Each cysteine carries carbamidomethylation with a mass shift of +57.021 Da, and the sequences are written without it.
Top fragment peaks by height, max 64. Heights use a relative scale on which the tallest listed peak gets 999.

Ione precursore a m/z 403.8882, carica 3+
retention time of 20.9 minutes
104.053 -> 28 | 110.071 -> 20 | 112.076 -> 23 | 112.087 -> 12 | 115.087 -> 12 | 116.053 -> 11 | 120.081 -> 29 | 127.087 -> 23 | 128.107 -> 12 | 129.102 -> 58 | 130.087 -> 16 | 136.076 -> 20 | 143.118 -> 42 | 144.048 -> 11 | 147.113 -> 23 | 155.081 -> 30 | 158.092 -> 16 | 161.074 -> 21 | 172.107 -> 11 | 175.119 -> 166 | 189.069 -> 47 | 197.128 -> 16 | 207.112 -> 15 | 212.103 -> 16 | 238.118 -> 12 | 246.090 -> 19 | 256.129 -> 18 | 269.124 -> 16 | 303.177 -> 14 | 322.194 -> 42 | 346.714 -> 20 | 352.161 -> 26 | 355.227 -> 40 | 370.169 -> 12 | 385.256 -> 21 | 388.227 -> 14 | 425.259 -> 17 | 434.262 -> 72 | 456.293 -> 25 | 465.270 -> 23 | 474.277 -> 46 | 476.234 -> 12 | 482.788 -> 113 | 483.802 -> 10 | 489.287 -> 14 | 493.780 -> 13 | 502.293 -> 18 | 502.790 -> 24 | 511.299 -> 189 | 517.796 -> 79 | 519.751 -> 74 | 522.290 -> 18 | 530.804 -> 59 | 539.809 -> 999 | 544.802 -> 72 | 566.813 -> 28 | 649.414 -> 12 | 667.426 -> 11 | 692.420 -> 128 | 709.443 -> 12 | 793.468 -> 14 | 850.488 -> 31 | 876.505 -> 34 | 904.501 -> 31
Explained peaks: 175.119 [y_1]; 385.256 [y_3]; 456.293 [y_4]; 709.443 [y_6]; 355.227 [y_6^2]; 434.262 [y_8^2]; 482.788 [y_9^2]; 322.194 [y_9^3]; 511.299 [y_10^2]; 539.809 [y_11^2]; 189.069 [b_2]; 246.090 [b_3]; 158.092 [y_1-NH3]; 692.420 [y_6-NH3]; 346.714 [y_6-NH3^2]; 793.468 [y_7-NH3]; 850.488 [y_8-NH3]; 425.259 [y_8-H2O^2]; 474.277 [y_9-NH3^2]; 502.293 [y_10-H2O^2]; 502.790 [y_10-NH3^2]; 530.804 [y_11-H2O^2]; 161.074 [a_2]; 127.087 [GP-CO internal]; 155.081 [GP internal]; 212.103 [GGP internal]; 238.118 [PGT-H2O internal]; 256.129 [PGT internal]; 269.124 [GGPG internal]; 104.053 [imm(M)]; 112.087 [imm(R-NH3)]
First choice: MGGPGTPRAPLR
Posterior probability: 0.99
Elemental formula: C51H88N18O14S | Theoretical neutral mass: 1208.6448 Da | Backbone bonds with an ion: 8 of 11 | Order not fixed by the main ion series: G5-T6, P7-R8, P10-L11

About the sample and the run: Recorded for this sample: run type: standard. Precursors were fragmented using HCD. No biological sample was used; the peptides were synthesised.